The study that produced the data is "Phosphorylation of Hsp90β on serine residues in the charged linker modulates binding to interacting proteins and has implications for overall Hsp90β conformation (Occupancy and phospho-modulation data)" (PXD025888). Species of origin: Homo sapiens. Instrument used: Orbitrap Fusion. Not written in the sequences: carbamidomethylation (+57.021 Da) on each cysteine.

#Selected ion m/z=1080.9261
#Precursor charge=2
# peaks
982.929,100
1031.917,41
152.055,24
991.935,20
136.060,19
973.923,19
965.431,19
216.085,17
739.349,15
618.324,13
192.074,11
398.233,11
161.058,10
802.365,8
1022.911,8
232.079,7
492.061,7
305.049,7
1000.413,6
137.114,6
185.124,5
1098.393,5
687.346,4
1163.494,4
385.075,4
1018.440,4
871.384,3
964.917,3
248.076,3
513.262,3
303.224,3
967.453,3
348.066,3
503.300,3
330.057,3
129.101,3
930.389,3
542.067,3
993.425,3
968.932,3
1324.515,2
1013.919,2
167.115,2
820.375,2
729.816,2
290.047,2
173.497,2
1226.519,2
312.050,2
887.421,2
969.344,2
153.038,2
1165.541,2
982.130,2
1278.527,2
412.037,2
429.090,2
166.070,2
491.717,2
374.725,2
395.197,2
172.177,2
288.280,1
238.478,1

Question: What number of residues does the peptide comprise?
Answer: Residue count: 17.

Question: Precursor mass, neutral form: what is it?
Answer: Mass (neutral) 2159.838 Da, computed as (m/z − 1.00728) × 2.

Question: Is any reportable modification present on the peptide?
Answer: Yes, the peptide is modified: a heavy SILAC label on R1, a heavy SILAC label on K2, phosphorylation on S6, phosphorylation on S8 and a heavy SILAC label on R17.

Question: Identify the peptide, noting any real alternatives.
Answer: R[+10.0083]K[+8.0142]AEDS[+79.9663]DS[+79.9663]EPEPEDNVR[+10.0083]
Reliability: confident, 99%

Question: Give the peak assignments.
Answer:
1031.917  precursor-H3PO4^2
965.431  y8
739.349  y6
618.324  b5
398.233  y3
802.365  b7-H3PO4
185.124  y1
1098.393  b9-H3PO4
687.346  b6-H3PO4
1163.494  y10-H3PO4
513.262  y4
303.224  b2
503.300  b4
1324.515  b11-H3PO4
167.115  y1-H2O
1278.527  y11-H3PO4

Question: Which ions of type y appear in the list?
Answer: y1, y3, y4, y6 and y8.

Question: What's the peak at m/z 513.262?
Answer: m/z 513.262, ion y4, the last 4 residues (DNVR), charge 1+.

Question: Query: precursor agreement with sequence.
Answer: Taking 1080.9275 as the calculated m/z, the error equals -1.3 ppm.

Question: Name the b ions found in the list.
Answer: b2, b4 and b5.